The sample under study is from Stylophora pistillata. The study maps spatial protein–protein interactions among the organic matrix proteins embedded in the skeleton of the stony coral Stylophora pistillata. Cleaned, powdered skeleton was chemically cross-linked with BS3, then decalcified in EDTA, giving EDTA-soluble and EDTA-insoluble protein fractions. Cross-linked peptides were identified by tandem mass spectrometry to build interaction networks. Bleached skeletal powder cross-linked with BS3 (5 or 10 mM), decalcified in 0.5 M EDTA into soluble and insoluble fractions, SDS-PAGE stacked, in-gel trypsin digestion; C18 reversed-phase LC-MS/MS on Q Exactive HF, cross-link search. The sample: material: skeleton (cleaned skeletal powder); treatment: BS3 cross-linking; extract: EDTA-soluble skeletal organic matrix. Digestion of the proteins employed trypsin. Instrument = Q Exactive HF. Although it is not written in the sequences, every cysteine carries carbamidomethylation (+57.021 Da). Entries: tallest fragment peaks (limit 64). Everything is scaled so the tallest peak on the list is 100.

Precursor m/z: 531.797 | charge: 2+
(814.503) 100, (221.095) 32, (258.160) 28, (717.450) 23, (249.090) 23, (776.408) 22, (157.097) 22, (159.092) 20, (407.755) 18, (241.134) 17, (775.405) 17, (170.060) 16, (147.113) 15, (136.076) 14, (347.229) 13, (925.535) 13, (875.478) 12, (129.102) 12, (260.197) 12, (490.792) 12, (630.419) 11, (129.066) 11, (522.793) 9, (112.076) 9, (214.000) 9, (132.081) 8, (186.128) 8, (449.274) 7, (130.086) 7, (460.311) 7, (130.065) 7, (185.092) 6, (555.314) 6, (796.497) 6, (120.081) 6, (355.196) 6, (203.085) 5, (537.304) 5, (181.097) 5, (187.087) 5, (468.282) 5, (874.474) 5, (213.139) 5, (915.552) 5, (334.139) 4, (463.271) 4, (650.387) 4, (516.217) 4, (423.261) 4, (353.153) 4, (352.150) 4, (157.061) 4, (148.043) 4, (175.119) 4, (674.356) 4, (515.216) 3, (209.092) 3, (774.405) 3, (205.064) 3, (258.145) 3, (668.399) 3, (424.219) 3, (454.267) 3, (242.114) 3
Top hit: M[Oxidation]TPSGLLSLK [0.99]
Calculated monoisotopic mass: 1061.5791 Da
Bond coverage: 8 of 9
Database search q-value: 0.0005
Source protein: Apolipophorin (2, A0A2B4RUI0)
Protein positions: 762-771
Precursor neutral mass: 1061.579 Da
Identified fragments: 129.102 (y1-H2O), 130.086 (y1-NH3), 147.113 (y1), 185.092 (b2-CH4SO), 221.095 (a2), 242.114 (int. PSG), 249.090 (b2), 258.145 (int. SGL), 260.197 (y2), 347.229 (y3), 355.196 (int. PSGL), 407.755 (y8²⁺), 449.274 (y9-H2O²⁺), 460.311 (y4), 468.282 (int. PSGLL), 522.793 (precursor-H2O²⁺), 555.314 (int. PSGLLS), 630.419 (y6), 717.450 (y7), 796.497 (y8-H2O), 814.503 (y8), 915.552 (y9)